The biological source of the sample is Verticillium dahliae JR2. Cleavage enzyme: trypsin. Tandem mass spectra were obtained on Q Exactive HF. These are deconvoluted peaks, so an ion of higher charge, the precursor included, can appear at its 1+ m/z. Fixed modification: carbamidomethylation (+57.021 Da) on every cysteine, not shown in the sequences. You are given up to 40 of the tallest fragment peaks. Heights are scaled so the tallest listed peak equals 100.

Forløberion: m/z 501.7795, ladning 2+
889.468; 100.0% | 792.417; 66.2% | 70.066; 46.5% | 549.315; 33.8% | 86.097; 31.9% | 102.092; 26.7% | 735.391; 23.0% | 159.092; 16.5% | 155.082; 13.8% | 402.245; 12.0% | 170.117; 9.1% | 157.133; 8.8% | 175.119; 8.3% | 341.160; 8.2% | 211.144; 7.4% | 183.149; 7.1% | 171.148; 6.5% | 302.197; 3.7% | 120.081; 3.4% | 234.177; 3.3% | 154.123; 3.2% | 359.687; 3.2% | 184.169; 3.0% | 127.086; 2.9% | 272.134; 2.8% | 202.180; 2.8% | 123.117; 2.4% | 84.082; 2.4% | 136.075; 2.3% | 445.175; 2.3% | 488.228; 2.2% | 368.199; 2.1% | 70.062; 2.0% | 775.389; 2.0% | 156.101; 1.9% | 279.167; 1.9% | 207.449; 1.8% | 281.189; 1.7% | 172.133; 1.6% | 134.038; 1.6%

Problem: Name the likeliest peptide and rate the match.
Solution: IPGWFLNR
P(correct): 99%

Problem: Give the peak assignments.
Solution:
- P immonium, 70.066
- L/I immonium, 86.097
- F immonium, 120.081
- int(PG-CO), 127.086
- int(PG), 155.082
- W immonium, 159.092
- y1, 175.119
- a2, 183.149
- b2, 211.144
- y2-NH3, 272.134
- int(PGW), 341.160
- y5-NH3^2, 359.687
- y5^2, 368.199
- y3, 402.245
- int(PGWF), 488.228
- y4, 549.315
- y5, 735.391
- y6-NH3, 775.389
- y6, 792.417
- y7, 889.468